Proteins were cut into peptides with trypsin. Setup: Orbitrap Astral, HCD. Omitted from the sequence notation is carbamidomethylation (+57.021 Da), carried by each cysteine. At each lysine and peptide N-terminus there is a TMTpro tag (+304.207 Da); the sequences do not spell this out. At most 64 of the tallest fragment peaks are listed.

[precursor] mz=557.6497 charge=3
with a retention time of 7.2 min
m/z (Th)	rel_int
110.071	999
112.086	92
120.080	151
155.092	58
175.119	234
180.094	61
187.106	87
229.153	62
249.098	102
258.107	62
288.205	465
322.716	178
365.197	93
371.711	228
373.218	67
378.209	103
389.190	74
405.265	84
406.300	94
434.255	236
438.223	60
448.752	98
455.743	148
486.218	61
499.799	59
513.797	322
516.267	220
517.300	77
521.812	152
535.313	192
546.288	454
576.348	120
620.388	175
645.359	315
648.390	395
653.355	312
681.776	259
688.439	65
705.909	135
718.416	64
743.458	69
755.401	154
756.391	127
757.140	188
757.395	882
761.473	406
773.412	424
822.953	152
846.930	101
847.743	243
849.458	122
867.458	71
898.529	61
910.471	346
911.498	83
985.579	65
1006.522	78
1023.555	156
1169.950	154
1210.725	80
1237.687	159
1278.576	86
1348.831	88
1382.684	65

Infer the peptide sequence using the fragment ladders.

At charge 3+, a precursor m/z of 557.6497 gives a neutral mass of 1669.927 Da.

y series from the C-terminal end, starting value H2O + H+ (19.018):
y1 175.119: +156.101 = R
y2 288.205: +113.086 = L/I
y4 546.288: +258.083 = a mass that would fit E + E
y5 645.359: +99.071 = V
y6 773.412: +128.053 = Q
y7 910.471: +137.059 = H
y8 1023.555: +113.084 = L/I
y10 1237.687: +214.132 = a gap that could be L/I + T
From the final y ion to the whole peptide (MH+): 433.25 = E with the terminal +304.21

b series read N-terminus first; origin at a proton (1.007):
b1 434.255: +433.248 = E with the terminal +304.21
b2 535.313: +101.058 = T
b3 648.390: +113.077 = L/I
b4 761.473: +113.083 = L/I
b5 898.529: +137.056 = H

These singly charged ions give only part of the sequence: ETLLHQV<gap 258.083>LR. L is written for L/I.

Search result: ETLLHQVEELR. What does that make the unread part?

258.083 = EE (calculated 258.085)
The whole peptide comes to 1669.932 Da, against 1669.927 measured.

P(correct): 99%
Assigned peaks: Imm-H = 110.071, Imm-R-NH3 = 112.086, y_1 = 175.119, y_2 = 288.205, y_6-H2O(2+) = 378.209, b_1 = 434.255, y_7(2+) = 455.743, int. QVEE = 486.218, b_6(2+) = 513.797, b_2-H2O = 517.300, b_2 = 535.313, y_4 = 546.288, a_3 = 620.388, y_5 = 645.359, b_3 = 648.390, b_4-H2O = 743.458, y_6-H2O = 755.401, y_6-NH3 = 756.391, b_4 = 761.473, y_6 = 773.412, b_5 = 898.529, y_7 = 910.471, y_8-NH3 = 1006.522, y_8 = 1023.555, y_10 = 1237.687